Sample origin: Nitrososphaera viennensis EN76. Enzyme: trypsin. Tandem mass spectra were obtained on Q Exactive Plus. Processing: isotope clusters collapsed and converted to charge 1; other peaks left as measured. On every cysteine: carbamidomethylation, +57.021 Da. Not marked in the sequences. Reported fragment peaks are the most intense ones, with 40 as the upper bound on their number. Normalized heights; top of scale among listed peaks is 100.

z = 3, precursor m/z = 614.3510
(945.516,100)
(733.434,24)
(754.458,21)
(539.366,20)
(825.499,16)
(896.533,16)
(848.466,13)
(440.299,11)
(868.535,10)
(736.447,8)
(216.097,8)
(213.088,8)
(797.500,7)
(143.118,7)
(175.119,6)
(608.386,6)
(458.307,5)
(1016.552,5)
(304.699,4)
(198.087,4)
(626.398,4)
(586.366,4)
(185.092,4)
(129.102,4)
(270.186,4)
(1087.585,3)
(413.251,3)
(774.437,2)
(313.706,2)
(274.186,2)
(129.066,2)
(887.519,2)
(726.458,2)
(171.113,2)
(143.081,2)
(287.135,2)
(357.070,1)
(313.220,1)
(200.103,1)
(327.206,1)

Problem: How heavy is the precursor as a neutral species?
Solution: Applying (m/z − 1.00728) × 3 yields 1840.031 Da.

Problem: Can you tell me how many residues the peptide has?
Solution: Its length is 17 residues.

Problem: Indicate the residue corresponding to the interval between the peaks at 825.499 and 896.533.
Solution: The gap is 71.034, which matches alanine (A), residue mass 71.037.

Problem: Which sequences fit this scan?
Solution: RLGLVSQAAPDFQAIVR
Conf.: 0.99

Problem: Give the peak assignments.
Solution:
- AA internal, 143.081
- LG-28 internal, 143.118
- LG internal, 171.113
- y1, 175.119
- PD-28 internal, 185.092
- SQ-18 internal, 198.087
- QA internal, 200.103
- PD internal, 213.088
- SQ internal, 216.097
- b5^2+, 270.186
- y2, 274.186
- SQA internal, 287.135
- b6-18^2+, 304.699
- b6^2+, 313.706
- b8^2+, 413.251
- b4, 440.299
- y4, 458.307
- b5, 539.366
- y5, 586.366
- b6-18, 608.386
- b6, 626.398
- a7, 726.458
- y6, 733.434
- b7-18, 736.447
- b7, 754.458
- a8, 797.500
- b8, 825.499
- y7, 848.466
- a9, 868.535
- b9, 896.533
- y8, 945.516
- y9, 1016.552
- y10, 1087.585